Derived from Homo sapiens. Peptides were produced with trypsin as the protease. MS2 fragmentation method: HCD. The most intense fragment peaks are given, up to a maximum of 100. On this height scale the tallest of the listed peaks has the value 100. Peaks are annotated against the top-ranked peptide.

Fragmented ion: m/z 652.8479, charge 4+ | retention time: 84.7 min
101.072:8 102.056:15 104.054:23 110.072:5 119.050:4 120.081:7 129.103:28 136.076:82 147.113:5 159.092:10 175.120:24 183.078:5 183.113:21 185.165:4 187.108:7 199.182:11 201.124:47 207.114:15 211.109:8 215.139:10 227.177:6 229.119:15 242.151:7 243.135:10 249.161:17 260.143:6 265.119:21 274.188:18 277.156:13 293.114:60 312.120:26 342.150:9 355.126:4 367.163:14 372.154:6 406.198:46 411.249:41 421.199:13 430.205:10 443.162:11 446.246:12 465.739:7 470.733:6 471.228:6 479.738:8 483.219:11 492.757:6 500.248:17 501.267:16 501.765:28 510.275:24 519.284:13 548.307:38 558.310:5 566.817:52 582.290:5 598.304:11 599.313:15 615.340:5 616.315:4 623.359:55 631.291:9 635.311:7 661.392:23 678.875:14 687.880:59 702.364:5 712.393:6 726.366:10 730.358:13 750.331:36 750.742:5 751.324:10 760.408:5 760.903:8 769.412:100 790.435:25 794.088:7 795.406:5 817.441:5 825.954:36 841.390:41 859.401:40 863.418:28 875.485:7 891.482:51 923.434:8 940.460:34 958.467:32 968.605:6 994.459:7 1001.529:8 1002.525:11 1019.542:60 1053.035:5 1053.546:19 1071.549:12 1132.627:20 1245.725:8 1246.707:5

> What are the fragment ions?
{"175.12": "y1", "274.19": "y2", "411.25": "y3", "548.31": "y4", "661.39": "y5", "790.44": "y6", "891.48": "y7", "446.25": "y7²⁺", "1019.54": "y8", "510.28": "y8²⁺", "1132.63": "y9", "566.82": "y9²⁺", "623.36": "y10²⁺", "687.88": "y11²⁺", "769.41": "y12²⁺", "825.95": "y13²⁺", "875.49": "y14²⁺", "794.09": "y19³⁺", "229.12": "b2", "616.32": "b5", "859.40": "b7", "430.21": "b7²⁺", "958.47": "b8", "479.74": "b8²⁺", "1071.55": "b9", "1001.53": "y8-H2O", "1002.53": "y8-NH3", "501.27": "y8-H2O²⁺", "501.77": "y8-NH3²⁺", "678.88": "y11-H2O²⁺", "760.41": "y12-H2O²⁺", "760.90": "y12-NH3²⁺", "817.44": "y13-NH3²⁺", "211.11": "b2-H2O", "342.15": "b3-H2O", "471.23": "b4-NH3", "598.30": "b5-H2O", "726.37": "b6-H2O", "841.39": "b7-H2O", "421.20": "b7-H2O²⁺", "940.46": "b8-H2O", "470.73": "b8-H2O²⁺", "1053.55": "b9-H2O", "730.36": "b12-NH3²⁺", "102.06": "a1", "201.12": "a2", "199.18": "int(LI-CO)", "215.14": "int(EL-CO)", "227.18": "int(LI)", "242.15": "int(IQ)", "243.14": "int(EL)", "249.16": "int(IY-CO)", "260.14": "int(MK)", "265.12": "int(YE-CO)", "277.16": "int(IY)", "293.11": "int(YE)", "372.15": "int(QQD)", "406.20": "int(IYE)", "500.25": "int(KQQD)", "519.28": "int(IYEL)", "101.07": "Q immonium", "104.05": "M immonium", "110.07": "H immonium", "136.08": "Y immonium"}

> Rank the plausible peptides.
EVMKQQDVIYELIQTELHHVR
Est. probability: 0.99

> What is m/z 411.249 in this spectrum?
It is y3 at m/z 411.249: the last 3 residues (HVR), charge 1+.

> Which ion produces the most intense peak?
The annotation at m/z 769.412 is y12²⁺, which stands for the last 12 residues (YELIQTELHHVR), charge 2+.

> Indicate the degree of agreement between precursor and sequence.
The error is +5.6 ppm, given a calculated m/z of 652.8443.

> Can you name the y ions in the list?
y1, y2, y3, y4, y5, y6, y7, y8, y9, y10, y11, y12, y13, y14 and y19.